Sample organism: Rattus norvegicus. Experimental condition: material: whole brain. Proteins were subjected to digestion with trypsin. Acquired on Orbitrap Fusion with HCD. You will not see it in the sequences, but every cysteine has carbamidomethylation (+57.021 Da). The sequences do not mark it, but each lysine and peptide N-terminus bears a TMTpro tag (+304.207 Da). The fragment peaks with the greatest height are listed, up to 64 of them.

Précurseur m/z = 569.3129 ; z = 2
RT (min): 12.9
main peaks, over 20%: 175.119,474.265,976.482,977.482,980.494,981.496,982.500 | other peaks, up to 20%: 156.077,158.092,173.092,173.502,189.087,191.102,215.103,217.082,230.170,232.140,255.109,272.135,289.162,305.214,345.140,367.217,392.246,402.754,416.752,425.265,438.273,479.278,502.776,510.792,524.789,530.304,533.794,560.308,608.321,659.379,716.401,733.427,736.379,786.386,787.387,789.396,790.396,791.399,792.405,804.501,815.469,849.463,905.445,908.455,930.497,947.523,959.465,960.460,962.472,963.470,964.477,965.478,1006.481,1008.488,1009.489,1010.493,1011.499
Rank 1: SSEQLNR
Confidence: highly likely, 90%
Calculated monoisotopic mass: 1136.6110 Da
Precursor error: +0.2 ppm
Bonds covered: 6 of 6
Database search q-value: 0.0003
Neutral mass: 1136.611 Da
Labelled peaks: 158.092 is y1-NH3+, 175.119 is y1+, 272.135 is y2-NH3+, 289.162 is y2+, 305.214 is whole tag, 392.246 is b1+, 479.278 is b2+, 530.304 is y4+, 560.308 is precursor-H2O++, 608.321 is b3+, 736.379 is b4+, 849.463 is b5+